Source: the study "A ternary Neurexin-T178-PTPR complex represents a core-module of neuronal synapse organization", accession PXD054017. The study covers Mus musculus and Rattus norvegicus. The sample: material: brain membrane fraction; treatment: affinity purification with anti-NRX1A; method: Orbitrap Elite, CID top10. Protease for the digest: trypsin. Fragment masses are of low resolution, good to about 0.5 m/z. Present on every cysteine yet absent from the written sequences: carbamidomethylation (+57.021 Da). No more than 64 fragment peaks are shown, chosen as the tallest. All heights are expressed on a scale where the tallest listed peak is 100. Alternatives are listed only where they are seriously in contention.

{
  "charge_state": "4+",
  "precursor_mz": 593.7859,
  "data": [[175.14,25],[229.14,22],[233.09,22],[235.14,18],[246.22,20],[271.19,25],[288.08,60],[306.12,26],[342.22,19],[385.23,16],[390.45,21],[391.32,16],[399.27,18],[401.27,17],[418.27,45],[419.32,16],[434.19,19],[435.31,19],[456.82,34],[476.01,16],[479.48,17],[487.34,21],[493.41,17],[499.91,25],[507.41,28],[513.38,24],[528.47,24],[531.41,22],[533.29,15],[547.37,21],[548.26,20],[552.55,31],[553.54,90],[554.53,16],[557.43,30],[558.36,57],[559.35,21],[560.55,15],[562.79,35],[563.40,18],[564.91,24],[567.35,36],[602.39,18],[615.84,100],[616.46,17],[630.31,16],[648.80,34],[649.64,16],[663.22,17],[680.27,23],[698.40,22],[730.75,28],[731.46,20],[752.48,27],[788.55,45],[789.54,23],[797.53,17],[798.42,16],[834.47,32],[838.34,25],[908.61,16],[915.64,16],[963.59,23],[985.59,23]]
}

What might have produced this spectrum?
HRETSSVDTEPGLEDSKEEVK
Certainty: high, 99%

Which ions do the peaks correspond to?
229.14,y2-NH3
246.22,y2
306.12,b5++
399.27,b7++
456.82,b8++
562.79,b10-H2O++
567.35,y10++
615.84,y11++
648.80,b12++
680.27,b6-H2O or y12++
698.40,b6
730.75,y13++
788.55,y14++
797.53,b7
834.47,y7
963.59,y8

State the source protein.
Jouberin (Ahi1, Q8K3E5, Mus musculus), residues 416 to 436; the same sequence is also encoded elsewhere (other genes: 2).

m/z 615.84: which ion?
The ion y11++ gives the peak at m/z 615.84; it corresponds to the last 11 residues (PGLEDSKEEVK), charge 2+.